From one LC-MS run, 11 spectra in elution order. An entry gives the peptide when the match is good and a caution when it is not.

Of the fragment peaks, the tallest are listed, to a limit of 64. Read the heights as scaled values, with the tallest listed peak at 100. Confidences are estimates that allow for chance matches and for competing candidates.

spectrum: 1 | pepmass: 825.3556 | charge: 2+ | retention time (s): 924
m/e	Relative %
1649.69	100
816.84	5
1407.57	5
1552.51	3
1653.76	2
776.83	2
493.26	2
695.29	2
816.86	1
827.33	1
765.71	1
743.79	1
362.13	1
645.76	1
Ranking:
* KDPETY(+79.97)EVDSGTTK | 40%
* KDPET(+79.97)YEVDSGTTK | 15%
Too few site-determining ions to place the modification firmly.
Neutral mass: 1648.697 Da
Fragment assignments, taking the likeliest candidate: 493.26: y5 | 695.29: y12-NH3++ | 743.79: b13-NH3++ | 816.84: p-NH3++ | 1649.69: p

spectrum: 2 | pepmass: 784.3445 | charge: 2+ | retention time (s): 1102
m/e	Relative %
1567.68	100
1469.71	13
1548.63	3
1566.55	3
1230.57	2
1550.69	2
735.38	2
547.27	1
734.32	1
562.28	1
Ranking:
* RT(+79.97)PTMPQEEAAEK | 55%
Neutral mass: 1566.674 Da
Fragment assignments: 547.27: y5 | 1230.57: y11 | 1567.68: p

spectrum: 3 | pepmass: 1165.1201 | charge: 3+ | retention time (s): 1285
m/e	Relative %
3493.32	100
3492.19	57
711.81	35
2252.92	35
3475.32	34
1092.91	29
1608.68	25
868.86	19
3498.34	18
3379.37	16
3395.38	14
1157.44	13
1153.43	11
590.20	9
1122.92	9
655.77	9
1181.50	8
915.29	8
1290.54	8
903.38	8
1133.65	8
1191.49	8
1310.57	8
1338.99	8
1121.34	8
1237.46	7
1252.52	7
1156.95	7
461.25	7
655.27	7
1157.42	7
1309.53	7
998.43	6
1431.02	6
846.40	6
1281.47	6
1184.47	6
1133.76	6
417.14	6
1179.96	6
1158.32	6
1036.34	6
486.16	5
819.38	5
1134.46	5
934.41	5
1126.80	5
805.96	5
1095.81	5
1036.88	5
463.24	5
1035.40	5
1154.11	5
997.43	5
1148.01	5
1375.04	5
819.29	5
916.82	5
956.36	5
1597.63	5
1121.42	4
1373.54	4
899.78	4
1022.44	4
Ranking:
* EGGGDSSASS(+79.97)PTEEEQEQGEIGAC(+57.02)SDEGTAQEGK | 75%
* EGGGDSSASSPT(+79.97)EEEQEQGEIGAC(+57.02)SDEGTAQEGK | 5%
* EGGGDSSAS(+79.97)SPTEEEQEQGEIGAC(+57.02)SDEGTAQEGK | 5%
Too few site-determining ions to place the modification firmly.
Protein's organism: Homo sapiens
Neutral mass: 3492.338 Da
Fragment assignments, taking the likeliest candidate: 819.38: y8 | 934.41: y9 | 1181.50: y11 | 1252.52: y12 | 1309.53: y13 | 655.27: y13++ | 711.81: y14++ | 1608.68: y16 | 868.86: y17++ | 997.43: y19++ | 1373.54: y25++ | 590.20: b7 | 915.29: b10 | 3493.32: p

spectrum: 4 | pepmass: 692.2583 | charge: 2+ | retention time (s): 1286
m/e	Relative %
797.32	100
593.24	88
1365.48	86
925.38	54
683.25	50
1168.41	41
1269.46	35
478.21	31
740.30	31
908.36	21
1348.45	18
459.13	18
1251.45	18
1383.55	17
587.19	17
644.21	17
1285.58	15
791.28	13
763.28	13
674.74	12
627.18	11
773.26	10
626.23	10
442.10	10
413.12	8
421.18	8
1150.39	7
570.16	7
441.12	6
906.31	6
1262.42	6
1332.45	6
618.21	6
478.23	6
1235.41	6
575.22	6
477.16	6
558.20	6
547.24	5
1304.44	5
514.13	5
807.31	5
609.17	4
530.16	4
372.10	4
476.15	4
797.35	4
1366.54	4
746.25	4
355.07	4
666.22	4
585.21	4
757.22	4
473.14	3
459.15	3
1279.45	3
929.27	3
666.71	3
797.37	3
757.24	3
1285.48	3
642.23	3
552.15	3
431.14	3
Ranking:
* FVS(+79.97)M(+15.99)ETDSDEK | 55%
Neutral mass: 1382.502 Da
Fragment assignments: 478.21: y4 | 593.24: y5 | 791.28: b6 | 906.31: b7 | 575.22: y5-H2O | 626.23: b5-CH4SO | 773.26: b6-H2O | 763.28: a6 | 683.25: p-H2O++

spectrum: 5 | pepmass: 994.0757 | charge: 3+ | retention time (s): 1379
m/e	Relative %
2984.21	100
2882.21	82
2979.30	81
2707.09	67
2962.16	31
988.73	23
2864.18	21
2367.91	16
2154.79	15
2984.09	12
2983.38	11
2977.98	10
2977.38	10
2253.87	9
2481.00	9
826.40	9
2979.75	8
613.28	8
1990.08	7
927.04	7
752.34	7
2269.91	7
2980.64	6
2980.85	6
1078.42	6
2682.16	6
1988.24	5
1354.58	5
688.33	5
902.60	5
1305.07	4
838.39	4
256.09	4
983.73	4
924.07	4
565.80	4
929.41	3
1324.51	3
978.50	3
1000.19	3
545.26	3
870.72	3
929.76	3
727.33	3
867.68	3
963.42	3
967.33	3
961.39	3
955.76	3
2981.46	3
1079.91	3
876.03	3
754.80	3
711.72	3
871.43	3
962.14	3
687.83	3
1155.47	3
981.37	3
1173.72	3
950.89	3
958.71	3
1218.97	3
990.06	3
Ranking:
* DSAPELNVSS(+79.97)S(+79.97)ETEEDKEEAKPDGEK | 30%
* DSAPELNVSS(+79.97)SET(+79.97)EEDKEEAKPDGEK | 20%
* DSAPELNVS(+79.97)SS(+79.97)ETEEDKEEAKPDGEK | 20%
* DSAPELNVS(+79.97)SSET(+79.97)EEDKEEAKPDGEK | 10%
Too few site-determining ions to place the modification firmly.
Protein's organism: Homo sapiens
Neutral mass: 2979.205 Da
Fragment assignments, taking the likeliest candidate: 687.83: y12++ | 752.34: y13++ | 950.89: y16++ | 2154.79: y18 | 2253.87: y19 | 2367.91: y20 | 2481.00: y21 | 2707.09: y23 | 613.28: b6 | 727.33: b7 | 826.40: b8 | 1324.51: b23++ | 1305.07: y23-H3PO4++ | 256.09: b3-H2O

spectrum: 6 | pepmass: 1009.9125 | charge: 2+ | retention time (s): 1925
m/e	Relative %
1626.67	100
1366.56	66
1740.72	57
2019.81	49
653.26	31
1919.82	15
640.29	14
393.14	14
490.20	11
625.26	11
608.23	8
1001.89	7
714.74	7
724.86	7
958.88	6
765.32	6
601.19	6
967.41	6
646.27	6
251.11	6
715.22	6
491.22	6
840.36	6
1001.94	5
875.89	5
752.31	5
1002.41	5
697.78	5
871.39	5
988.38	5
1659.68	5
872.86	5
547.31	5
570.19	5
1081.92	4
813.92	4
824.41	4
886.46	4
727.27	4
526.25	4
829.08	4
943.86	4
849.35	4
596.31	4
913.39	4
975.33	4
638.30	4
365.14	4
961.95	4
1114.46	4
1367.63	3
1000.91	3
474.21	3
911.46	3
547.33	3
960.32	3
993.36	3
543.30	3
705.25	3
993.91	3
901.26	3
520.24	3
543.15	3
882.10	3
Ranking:
* DYNPYPY(+79.97)SDAINTYDK | 99%
PTMs: phosphorylation on Y7
Precursor mass error: +6.0 ppm
Protein's organism: Homo sapiens
Neutral mass: 2017.810 Da
Fragment assignments: 526.25: y4 | 640.29: y5 | 824.41: y7 | 1366.56: y11 | 765.32: y12++ | 1626.67: y13 | 1740.72: y14 | 393.14: b3 | 490.20: b4 | 653.26: b5 | 993.36: b7 | 975.33: b7-H2O | 251.11: a2 | 365.14: a3 | 625.26: a5 | 1000.91: p-H2O++ | 543.15: int. PY(+79.97)SD | 727.27: int. PY(+79.97)SDAI

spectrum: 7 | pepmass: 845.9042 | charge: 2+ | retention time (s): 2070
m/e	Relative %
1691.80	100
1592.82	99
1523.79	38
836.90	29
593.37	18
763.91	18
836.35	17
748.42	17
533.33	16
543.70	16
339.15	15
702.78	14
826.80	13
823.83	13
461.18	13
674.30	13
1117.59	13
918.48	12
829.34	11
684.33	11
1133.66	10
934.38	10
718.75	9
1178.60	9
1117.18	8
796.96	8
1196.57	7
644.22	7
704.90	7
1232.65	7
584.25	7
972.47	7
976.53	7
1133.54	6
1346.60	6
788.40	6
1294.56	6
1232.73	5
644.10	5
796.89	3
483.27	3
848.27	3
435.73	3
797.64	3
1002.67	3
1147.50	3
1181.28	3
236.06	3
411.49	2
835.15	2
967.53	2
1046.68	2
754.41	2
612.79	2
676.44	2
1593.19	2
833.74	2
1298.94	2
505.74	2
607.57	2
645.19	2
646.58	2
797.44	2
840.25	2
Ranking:
* S(+79.97)PPVLGSAAAS(+79.97)PVHLK | 85%
PTMs: phosphorylation on S1 and phosphorylation on S11
Precursor mass error: +2.7 ppm
Protein's organism: Homo sapiens
Neutral mass: 1689.794 Da
Fragment assignments: 593.37: y5 | 1523.79: y15 | 461.18: b4 | 1294.56: b13 | 1196.57: b13-H3PO4 | 836.90: p-H2O++

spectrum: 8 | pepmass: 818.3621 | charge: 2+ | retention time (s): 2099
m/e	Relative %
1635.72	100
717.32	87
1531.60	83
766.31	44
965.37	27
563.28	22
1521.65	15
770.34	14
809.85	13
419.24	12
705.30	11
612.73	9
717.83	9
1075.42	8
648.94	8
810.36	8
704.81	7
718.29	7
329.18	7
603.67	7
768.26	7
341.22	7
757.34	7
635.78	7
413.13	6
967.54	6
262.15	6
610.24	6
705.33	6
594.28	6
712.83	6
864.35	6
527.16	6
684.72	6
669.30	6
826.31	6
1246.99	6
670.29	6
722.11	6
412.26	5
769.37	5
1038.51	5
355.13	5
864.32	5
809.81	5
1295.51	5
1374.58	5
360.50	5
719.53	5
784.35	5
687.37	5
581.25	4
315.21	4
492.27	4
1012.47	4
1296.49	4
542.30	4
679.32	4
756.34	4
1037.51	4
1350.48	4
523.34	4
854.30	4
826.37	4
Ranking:
* VQLAMQTY(+79.97)EMVDK | 80%
* VQLAMQT(+79.97)YEMVDK | 10%
Too few site-determining ions to place the modification firmly.
Neutral mass: 1634.710 Da
Fragment assignments, taking the likeliest candidate: 864.32: y6 | 965.37: y7 | 612.73: y9++ | 1295.51: y10 | 412.26: b4 | 1374.58: b11 | 1075.42: y8-H2O | 769.37: p-H3PO4++ | 809.85: p-NH3++ | 1635.72: p

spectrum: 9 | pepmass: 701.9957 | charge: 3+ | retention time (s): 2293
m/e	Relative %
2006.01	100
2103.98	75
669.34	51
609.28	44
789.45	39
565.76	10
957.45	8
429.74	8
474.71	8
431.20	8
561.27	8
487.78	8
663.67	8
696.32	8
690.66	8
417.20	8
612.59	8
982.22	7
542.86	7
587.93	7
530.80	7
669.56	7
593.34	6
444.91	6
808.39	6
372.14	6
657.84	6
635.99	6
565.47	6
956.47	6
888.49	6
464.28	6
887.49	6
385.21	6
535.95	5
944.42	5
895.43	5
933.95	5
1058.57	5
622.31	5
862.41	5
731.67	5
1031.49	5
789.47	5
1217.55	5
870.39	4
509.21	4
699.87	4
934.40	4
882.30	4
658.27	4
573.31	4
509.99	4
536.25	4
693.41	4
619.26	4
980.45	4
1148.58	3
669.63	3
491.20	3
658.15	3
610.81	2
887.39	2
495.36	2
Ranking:
* THDHQLESSLS(+79.97)PVEVFAK | 85%
PTMs: phosphorylation on S11
Precursor mass error: -1.0 ppm
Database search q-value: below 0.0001
Protein's organism: Homo sapiens
Neutral mass: 2102.965 Da
Fragment assignments: 789.45: y7 | 622.31: y11++ | 491.20: b4 | 619.26: b5 | 431.20: b7++ | 474.71: b8++ | 658.27: b11++ | 870.39: b15++ | 429.74: y8-H3PO4++ | 573.31: y11-H3PO4++ | 565.76: b10-H2O++ | 1217.55: b11-H3PO4 | 609.28: b11-H3PO4++ | 669.34: p-H3PO4+++ | 696.32: p-NH3+++ | 2103.98: p | 417.20: int. LESS

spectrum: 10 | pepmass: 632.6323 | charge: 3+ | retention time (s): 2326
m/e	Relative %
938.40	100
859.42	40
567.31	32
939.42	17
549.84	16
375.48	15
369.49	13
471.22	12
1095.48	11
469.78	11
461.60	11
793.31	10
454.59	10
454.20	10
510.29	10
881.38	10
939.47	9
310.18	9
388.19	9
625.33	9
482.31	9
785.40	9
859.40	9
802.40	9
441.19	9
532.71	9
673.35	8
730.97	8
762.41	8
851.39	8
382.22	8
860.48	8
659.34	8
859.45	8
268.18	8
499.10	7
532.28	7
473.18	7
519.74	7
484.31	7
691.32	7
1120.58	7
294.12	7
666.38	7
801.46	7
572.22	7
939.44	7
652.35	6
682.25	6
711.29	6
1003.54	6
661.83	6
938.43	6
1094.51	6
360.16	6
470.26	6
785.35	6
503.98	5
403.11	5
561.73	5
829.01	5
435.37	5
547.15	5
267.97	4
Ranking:
* YEPVAEIGVGAY(+79.97)GTVYK | 90%
PTMs: phosphorylation on Y12
Precursor mass error: -0.2 ppm
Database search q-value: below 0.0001
Protein's organism: Homo sapiens
Neutral mass: 1894.875 Da
Fragment assignments: 310.18: y2 | 510.29: y4 | 567.31: y5 | 881.38: y7 | 441.19: y7++ | 938.40: y8 | 1094.51: y10 | 802.40: b7 | 859.42: b8 | 793.31: y6-NH3 | 471.22: b4-H2O

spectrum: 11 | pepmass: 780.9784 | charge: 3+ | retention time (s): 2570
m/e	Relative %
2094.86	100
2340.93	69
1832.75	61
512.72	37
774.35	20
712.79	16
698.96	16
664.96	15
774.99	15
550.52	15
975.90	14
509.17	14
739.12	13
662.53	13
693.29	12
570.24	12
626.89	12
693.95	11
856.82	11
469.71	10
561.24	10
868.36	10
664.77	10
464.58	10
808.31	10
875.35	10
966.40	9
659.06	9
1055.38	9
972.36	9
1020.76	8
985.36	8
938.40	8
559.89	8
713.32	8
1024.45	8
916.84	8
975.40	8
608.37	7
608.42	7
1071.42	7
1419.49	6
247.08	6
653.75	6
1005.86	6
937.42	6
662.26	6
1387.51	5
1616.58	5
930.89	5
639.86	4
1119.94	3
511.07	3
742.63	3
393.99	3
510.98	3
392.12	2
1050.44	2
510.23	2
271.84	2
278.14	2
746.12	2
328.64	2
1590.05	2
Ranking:
* DMFDPHGWSEDSYY(+79.97)EALAK | 90%
PTMs: phosphorylation on Y14
Precursor mass error: +2.2 ppm
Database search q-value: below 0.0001
Protein's organism: Homo sapiens
Neutral mass: 2339.913 Da
Fragment assignments: 774.35: y6 | 937.42: y7 | 1024.45: y8 | 512.72: y8++ | 570.24: y9++ | 868.36: y14++ | 1832.75: y15 | 2094.86: y17 | 698.96: y17+++ | 247.08: b2 | 509.17: b4 | 1005.86: b16++ | 561.24: y9-H2O++ | 774.99: p-H2O+++ | 2340.93: p

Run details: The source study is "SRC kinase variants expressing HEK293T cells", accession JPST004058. Sample: Homo sapiens. The sample: strain: HEK293T; material: cell lysate; extract: TiO2 phosphopeptide enrichment. Proteolysis was carried out with trypsin.